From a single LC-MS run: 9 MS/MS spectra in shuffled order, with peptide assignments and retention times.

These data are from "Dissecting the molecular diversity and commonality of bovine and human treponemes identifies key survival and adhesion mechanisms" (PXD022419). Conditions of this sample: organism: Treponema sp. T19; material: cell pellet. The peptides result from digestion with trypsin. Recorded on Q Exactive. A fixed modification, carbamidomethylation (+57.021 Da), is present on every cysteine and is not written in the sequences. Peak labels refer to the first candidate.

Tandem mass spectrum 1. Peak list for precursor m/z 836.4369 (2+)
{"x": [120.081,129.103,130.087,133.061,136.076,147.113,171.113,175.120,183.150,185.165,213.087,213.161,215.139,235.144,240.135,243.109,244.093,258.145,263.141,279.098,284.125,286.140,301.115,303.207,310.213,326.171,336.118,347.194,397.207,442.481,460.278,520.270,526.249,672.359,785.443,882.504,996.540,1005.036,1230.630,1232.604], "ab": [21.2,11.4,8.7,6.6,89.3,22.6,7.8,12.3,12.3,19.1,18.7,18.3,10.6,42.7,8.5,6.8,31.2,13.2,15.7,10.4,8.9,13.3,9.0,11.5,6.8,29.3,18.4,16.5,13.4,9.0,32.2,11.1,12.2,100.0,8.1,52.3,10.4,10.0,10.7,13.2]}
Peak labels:
147.113  y1 +K
347.194  y3 +AE
460.278  y4 +L
672.359  y6 +PD
785.443  y7 +L
882.504  y8 +P
996.540  y9 +N
263.141  b2 +VY
129.103  y1-18
130.087  y1-17
258.145  y2-18
235.144  a2
171.113  internal-GL
213.087  internal-PD
243.109  internal-QN
279.098  internal-YD
286.140  internal-DGL
326.171  internal-LPD
336.118  internal-YDG
397.207  internal-PDLA
526.249  internal-PDLAE
136.076  Imm-Y
Leading candidate: VYDGLQNPLPDLAEK
Assignment confidence: 0.99
RT: 59.8 min

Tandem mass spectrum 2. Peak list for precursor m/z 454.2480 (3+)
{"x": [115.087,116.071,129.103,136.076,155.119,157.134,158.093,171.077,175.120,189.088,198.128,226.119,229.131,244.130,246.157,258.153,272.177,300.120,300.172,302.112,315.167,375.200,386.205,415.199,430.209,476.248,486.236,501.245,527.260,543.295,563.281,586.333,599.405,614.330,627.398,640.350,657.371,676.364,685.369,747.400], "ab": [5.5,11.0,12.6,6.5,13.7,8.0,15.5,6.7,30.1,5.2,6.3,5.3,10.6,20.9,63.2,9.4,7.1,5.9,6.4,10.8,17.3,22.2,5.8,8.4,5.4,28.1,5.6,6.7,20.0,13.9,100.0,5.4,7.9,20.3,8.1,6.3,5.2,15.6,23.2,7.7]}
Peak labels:
175.120  y1 +R
246.157  y2 +A
375.200  y3 +E
476.248  y4 +T
563.281  y5 +S
676.364  y6 +L
747.400  y7 +A
244.130  b2 +KD
430.209  b3 +W
543.295  b4 +L
614.330  b5 +A
685.369  b6 +A
158.093  y1-17
229.131  y2-17
226.119  b2-18
586.333  a5
657.371  a6
171.077  internal-ST-18
189.088  internal-ST
272.177  internal-WL-28
300.172  internal-WL
302.112  internal-DW
415.199  internal-DWL
486.236  internal-DWLA
Leading candidate: KDWLAALSTEAR
Assignment confidence: 0.99
RT: 89.1 min

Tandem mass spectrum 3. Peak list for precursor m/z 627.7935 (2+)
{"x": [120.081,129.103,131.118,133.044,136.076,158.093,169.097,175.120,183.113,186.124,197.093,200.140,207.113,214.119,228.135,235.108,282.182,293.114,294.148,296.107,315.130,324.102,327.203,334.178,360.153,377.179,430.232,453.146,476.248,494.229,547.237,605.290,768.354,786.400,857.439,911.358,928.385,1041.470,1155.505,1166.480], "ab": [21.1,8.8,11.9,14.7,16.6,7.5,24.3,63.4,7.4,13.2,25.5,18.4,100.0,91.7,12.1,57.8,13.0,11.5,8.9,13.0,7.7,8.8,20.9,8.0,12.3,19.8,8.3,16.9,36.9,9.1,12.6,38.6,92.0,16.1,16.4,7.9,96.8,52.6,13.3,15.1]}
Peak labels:
175.120  y1 +R
377.179  y3 +SD
476.248  y4 +V
605.290  y5 +E
768.354  y6 +Y
928.385  y7 +C
1041.470  y8 +L
1155.505  y9 +N
214.119  b2 +VN
327.203  b3 +L
158.093  y1-17
360.153  y3-17
911.358  y7-17
197.093  b2-17
186.124  a2
200.140  internal-NL-28
228.135  internal-NL
293.114  internal-YE
296.107  internal-CY-28
324.102  internal-CY
453.146  internal-CYE
133.044  Imm-C(cam)
136.076  Imm-Y
Leading candidate: VNLCYEVSDR
Assignment confidence: 0.99
RT: 40.4 min

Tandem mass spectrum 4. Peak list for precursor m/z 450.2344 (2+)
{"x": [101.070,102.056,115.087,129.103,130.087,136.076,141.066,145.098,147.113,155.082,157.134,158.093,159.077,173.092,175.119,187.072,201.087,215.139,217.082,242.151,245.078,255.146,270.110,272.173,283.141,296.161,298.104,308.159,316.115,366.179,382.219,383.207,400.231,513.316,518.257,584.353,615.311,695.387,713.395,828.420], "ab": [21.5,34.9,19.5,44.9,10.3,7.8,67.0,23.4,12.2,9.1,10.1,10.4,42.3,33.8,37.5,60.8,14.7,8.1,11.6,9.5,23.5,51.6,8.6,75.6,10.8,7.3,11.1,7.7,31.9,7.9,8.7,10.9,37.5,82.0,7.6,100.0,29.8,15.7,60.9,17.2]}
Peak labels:
175.119  y1 +R
272.173  y2 +P
400.231  y3 +Q
513.316  y4 +L
584.353  y5 +A
713.395  y6 +E
828.420  y7 +D
187.072  b2 +AD
316.115  b3 +E
158.093  y1-17
255.146  y2-17
382.219  y3-18
383.207  y3-17
695.387  y6-18
298.104  b3-18
159.077  a2
173.092  internal-EA-28
201.087  internal-EA
217.082  internal-DE-28
242.151  internal-LQ
245.078  internal-DE
101.070  Imm-Q
102.056  Imm-E
Leading candidate: ADEALQPR
Assignment confidence: 0.99
RT: 21.7 min

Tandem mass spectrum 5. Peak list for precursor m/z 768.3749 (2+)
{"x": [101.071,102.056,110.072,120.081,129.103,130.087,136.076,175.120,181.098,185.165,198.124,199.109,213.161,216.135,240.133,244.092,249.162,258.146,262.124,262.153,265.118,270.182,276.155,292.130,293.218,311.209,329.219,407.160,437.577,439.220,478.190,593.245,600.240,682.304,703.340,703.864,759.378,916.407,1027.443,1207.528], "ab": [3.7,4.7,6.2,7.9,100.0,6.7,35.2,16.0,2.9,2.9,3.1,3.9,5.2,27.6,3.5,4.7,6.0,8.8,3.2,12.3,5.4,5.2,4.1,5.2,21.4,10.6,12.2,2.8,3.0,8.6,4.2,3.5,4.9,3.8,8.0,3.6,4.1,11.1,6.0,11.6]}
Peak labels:
276.155  y2 +EK
439.220  y3 +Y
682.304  y5 +NE
916.407  y7 +SF
1207.528  y9 +YQ
216.135  b2 +SK
329.219  b3 +L
129.103  y1-18
130.087  y1-17
258.146  y2-18
1027.443  y8-17
198.124  b2-18
199.109  b2-17
311.209  b3-18
244.092  internal-NE
292.130  internal-YQ
407.160  internal-NEY
101.071  Imm-Q
102.056  Imm-E
120.081  Imm-F
136.076  Imm-Y
Leading candidate: SKLYQSFNEYEK
Assignment confidence: 0.99
RT: 37.5 min

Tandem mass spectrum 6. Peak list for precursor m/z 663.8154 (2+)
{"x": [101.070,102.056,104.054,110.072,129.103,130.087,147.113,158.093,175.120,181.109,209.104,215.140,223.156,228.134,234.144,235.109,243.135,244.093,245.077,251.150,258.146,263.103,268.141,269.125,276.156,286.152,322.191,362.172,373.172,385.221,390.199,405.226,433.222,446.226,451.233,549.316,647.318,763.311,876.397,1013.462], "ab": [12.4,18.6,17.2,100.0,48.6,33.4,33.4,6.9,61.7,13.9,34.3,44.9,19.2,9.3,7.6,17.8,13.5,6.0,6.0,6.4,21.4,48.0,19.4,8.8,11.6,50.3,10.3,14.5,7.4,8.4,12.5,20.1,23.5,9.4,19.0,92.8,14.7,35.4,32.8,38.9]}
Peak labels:
147.113  y1 +K
276.156  y2 +E
390.199  y3 +N
763.311  y6 +DEE
876.397  y7 +I
1013.462  y8 +H
243.135  b2 +EL
451.233  b4 +AH
129.103  y1-18
130.087  y1-17
258.146  y2-18
373.172  y3-17
433.222  b4-18
102.056  a1
215.140  a2
181.109  internal-AH-28
209.104  internal-AH
223.156  internal-HI-28
244.093  internal-EN
245.077  internal-DE
251.150  internal-HI
322.191  internal-LAH
110.072  Imm-H
Leading candidate: ELAHIDEENEK
Assignment confidence: 0.99
RT: 24.2 min

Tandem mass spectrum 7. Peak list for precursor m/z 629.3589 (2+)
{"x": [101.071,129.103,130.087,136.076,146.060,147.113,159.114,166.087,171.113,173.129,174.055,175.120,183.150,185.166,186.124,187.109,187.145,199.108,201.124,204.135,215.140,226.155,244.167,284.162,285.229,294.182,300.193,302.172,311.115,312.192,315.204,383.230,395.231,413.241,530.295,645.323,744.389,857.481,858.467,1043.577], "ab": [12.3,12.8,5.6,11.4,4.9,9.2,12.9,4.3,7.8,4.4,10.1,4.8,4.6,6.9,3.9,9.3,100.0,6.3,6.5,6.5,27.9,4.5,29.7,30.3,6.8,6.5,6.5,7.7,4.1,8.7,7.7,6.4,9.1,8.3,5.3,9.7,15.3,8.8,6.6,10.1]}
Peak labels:
147.113  y1 +K
244.167  y2 +P
315.204  y3 +A
530.295  y5 +NT
645.323  y6 +D
744.389  y7 +V
857.481  y8 +I
1043.577  y10 +SV
215.140  b2 +TL
302.172  b3 +S
129.103  y1-18
130.087  y1-17
226.155  y2-18
284.162  b3-18
383.230  b4-18
187.145  a2
159.114  internal-SV-28
173.129  internal-LS-28
187.109  internal-SV
201.124  internal-LS
300.193  internal-LSV
Leading candidate: TLSVIVDNTAPK
Assignment confidence: 0.99
RT: 44.9 min

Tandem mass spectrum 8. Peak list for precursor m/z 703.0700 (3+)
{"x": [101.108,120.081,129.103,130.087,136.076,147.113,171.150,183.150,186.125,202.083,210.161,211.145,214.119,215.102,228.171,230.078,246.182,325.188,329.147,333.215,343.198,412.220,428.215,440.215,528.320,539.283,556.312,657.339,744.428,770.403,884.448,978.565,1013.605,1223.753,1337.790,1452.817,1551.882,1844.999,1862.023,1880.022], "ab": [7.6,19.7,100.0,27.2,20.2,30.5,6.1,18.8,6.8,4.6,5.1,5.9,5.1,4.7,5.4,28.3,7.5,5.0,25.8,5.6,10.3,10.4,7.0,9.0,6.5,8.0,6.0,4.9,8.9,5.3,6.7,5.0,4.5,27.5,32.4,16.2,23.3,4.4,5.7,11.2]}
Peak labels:
147.113  y1 +K
246.182  y2 +V
333.215  y3 +S
744.428  y7
1013.605  y9 +LR
1223.753  y11 +PI
1337.790  y12 +N
1452.817  y13 +D
1551.882  y14 +V
1880.022  y17 +DNV
228.171  b2 +KV
343.198  b3 +D
556.312  b5 +NV
770.403  b7 +VD
884.448  b8 +N
1862.023  b17
129.103  y1-18
130.087  y1-17
210.161  b2-18
211.145  b2-17
325.188  b3-18
440.215  b4-17
539.283  b5-17
1844.999  b17-17
101.108  a1
528.320  a5
186.125  internal-NV-28
202.083  internal-NS
214.119  internal-NV
215.102  internal-VD
230.078  internal-DN
329.147  internal-VDN
412.220  internal-PSLN
428.215  internal-VDNV
Leading candidate: KVDNVVDNPILRPSLNSVK
Assignment confidence: 0.99
RT: 87.1 min

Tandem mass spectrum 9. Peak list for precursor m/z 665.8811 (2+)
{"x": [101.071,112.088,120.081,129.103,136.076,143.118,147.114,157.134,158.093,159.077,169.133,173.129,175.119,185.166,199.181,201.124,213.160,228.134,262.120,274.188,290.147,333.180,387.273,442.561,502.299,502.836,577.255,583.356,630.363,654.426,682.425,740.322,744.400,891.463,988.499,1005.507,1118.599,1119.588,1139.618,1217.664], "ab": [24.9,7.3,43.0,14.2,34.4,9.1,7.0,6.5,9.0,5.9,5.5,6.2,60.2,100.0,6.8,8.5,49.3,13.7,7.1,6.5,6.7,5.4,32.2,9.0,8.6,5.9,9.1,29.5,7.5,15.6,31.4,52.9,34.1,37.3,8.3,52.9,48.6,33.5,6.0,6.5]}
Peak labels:
175.119  y1 +R
274.188  y2 +V
387.273  y3 +I
502.299  y4 +D
630.363  y5 +Q
744.400  y6 +N
891.463  y7 +F
1005.507  y8 +N
1118.599  y9 +L
1217.664  y10 +V
213.160  b2 +IV
158.093  y1-17
1139.618  b10-17
185.166  a2
228.134  internal-LN
262.120  internal-NF
101.071  Imm-Q
112.088  Imm-R-17
120.081  Imm-F
Leading candidate: IVLNFNQDIVR
Assignment confidence: 0.99
Likely also present: IRELAVQASNGIYSAEDR (3+), giving y2 290.147, y5 577.255, b5 583.356, b6 682.425, y6 740.322
RT: 65.8 min